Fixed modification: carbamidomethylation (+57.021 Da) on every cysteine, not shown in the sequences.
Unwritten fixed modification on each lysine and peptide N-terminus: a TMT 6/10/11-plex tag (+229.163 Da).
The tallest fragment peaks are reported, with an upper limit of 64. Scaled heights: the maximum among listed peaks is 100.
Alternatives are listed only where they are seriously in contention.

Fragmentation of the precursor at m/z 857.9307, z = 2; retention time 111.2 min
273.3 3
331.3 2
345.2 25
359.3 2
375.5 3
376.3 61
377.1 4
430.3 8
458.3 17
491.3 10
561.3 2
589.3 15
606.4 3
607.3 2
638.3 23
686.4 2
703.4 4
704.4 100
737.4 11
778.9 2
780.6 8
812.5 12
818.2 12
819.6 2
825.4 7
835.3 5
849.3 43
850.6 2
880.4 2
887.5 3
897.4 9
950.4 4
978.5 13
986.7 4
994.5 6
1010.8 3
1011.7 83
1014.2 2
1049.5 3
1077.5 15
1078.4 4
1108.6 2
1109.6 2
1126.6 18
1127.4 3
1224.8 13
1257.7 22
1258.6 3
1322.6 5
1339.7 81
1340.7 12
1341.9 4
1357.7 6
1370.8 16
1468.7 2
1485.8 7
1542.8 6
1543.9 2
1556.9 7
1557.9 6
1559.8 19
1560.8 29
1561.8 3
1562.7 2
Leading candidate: DIMDNCVFDK
Certainty: very strong
Modifications: only the fixed ones | Molecular formula: C68[13C]8H121N15[15N]2O23S2 | Precursor error: -0.2 ppm | Matched intensity: 76% | Bond coverage: 9 of 9 | From protein: peptidylprolyl isomerase (PAPYR_3419, A0ABQ8UMI2) | Organism: Paratrimastix pyriformis | Measured neutral mass: 1713.847 Da | Residues the ladder does not order: none
Peak labels:
mz,ion
376.3,y1
491.3,y2
638.3,y3
737.4,y4
897.4,y5
1011.7,y6
1126.6,y7
1257.7,y8
1370.8,y9
345.2,b1
458.3,b2
589.3,b3
704.4,b4
978.5,b6
1077.5,b7
1339.7,b9
994.5,y6-NH3
1108.6,y7-H2O
686.4,b4-H2O
1322.6,b9-NH3
430.3,a2
561.3,a3
950.4,a6
1049.5,a7
849.3,precursor-H2O++
1078.4,b7 iso1
1127.4,y7 iso1
1258.6,y8 iso1
1340.7,b9 iso1

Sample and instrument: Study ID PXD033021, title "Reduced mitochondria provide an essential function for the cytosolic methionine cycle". The sample originates from Paratrimastix pyriformis. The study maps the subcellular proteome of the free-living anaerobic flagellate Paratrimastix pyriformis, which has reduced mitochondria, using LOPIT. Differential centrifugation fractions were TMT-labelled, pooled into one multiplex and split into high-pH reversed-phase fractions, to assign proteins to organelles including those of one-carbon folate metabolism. For digestion, trypsin was used. Run on Orbitrap Fusion, fragmented with CID. Low-resolution MS/MS; allow 0.5 m/z on fragment masses.